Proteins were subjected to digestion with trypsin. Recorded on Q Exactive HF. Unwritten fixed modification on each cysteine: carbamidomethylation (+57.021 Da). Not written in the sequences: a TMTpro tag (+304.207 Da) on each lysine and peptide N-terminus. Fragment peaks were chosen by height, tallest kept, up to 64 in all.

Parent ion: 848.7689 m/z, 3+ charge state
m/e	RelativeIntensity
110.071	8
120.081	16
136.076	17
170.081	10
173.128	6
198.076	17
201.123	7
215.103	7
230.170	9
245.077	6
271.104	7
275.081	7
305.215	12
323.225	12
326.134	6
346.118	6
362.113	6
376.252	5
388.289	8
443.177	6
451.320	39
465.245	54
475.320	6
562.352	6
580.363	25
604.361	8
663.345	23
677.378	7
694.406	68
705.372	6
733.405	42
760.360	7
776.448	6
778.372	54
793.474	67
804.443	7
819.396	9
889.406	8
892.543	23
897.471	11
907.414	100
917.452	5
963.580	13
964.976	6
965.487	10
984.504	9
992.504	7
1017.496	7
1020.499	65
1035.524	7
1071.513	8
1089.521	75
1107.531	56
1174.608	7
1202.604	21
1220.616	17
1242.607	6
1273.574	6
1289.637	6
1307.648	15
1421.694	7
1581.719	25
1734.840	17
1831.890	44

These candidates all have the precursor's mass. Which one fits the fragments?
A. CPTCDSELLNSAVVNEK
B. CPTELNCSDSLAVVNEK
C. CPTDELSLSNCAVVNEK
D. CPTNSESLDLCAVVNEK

The peptide is CPTDELSLSNCAVVNEK (C). Per candidate, the matched b and y ions number 9 for A, 9 for B, 16 for C and 10 for D.

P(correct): 99%
Annotation: internal LS-CO at 173.128 | internal LS at 201.123 | internal DE at 245.077 | internal NC at 275.081 | whole tag at 305.215 | internal NCA at 346.118 | internal SNC at 362.113 | internal PTDE at 443.177 | y1 at 451.320 | b1 at 465.245 | y2-H2O at 562.352 | y2 at 580.363 | b3 at 663.345 | y3-NH3 at 677.378 | y3 at 694.406 | b4-H2O at 760.360 | y4-NH3 at 776.448 | b4 at 778.372 | y4 at 793.474 | b5-H2O at 889.406 | y5 at 892.543 | b5 at 907.414 | y6 at 963.580 | a6 at 992.504 | b6 at 1020.499 | b7-H2O at 1089.521 | b7 at 1107.531 | b8-H2O at 1202.604 | b8 at 1220.616 | b9-H2O at 1289.637 | b9 at 1307.648 | b10 at 1421.694 | b11 at 1581.719